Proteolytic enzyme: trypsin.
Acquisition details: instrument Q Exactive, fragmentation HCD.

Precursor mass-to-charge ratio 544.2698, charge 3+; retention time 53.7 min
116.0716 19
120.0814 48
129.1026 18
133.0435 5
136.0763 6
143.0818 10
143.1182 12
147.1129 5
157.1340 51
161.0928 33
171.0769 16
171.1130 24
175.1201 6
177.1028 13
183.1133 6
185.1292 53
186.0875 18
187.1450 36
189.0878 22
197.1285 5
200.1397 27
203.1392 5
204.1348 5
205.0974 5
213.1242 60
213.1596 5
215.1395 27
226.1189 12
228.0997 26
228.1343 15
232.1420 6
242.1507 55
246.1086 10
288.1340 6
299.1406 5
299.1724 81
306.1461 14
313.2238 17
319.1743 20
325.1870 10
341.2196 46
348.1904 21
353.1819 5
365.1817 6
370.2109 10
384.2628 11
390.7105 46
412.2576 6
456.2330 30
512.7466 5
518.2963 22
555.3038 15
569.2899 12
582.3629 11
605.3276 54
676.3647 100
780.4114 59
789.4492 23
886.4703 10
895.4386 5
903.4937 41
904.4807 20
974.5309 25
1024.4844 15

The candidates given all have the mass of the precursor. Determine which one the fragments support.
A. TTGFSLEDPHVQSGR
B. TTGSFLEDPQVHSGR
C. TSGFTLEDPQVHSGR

Choose C, TSGFTLEDPQVHSGR. Matching the b and y ions to the spectrum gives 9 for A, 11 for B and 13 for C.

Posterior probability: 99%
Peak annotations: y7 at 780.4114 | imm. F at 120.0814 | y7 2+ at 390.7105 | a2 at 161.0928 | y4 at 456.2330 | b3-H2O at 228.0997 | b2 at 189.0878 | y3 at 319.1743 | b2-H2O at 171.0769 | y9 at 1024.4844 | y5 at 555.3038 | internal GFT at 306.1461 | y10 2+ at 569.2899 | b3 at 246.1086 | internal PQV at 325.1870 | y2 at 232.1420 | y1 at 175.1201 | internal GFT-H2O at 288.1340 | y8 at 895.4386 | y9 2+ at 512.7466